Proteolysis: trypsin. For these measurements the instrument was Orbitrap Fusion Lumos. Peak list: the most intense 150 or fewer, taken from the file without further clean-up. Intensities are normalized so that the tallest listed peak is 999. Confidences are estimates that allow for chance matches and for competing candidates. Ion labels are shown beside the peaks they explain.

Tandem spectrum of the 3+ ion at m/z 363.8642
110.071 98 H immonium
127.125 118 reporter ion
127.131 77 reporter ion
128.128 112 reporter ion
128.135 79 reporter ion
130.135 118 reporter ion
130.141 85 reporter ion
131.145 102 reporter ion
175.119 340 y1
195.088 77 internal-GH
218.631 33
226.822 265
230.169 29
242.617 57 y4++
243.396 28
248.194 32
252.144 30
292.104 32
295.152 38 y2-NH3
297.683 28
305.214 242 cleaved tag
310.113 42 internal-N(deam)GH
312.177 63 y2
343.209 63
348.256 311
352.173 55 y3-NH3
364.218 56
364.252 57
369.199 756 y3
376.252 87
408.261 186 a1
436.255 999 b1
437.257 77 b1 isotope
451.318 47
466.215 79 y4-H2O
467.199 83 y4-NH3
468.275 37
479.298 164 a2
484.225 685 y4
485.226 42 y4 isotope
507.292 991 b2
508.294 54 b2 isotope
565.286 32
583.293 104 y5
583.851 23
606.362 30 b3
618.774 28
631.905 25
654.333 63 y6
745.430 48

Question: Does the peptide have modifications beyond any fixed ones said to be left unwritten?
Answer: Yes, list a TMTpro tag on the N-terminus and deamidation on N4.

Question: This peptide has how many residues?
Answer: The peptide has 7 residues.

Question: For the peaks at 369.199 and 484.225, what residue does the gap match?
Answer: Spacing 115.026 -> asparagine (N) with deamidation, residue mass 115.027.

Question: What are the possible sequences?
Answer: (tmtpro)-MAVN(deam)GHR (0.99)

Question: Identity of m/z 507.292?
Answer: m/z 507.292: b2, the first 2 residues (MA), charge 1+.

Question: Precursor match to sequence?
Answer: The mass error is -1.3 ppm, as the calculated m/z is 363.8647.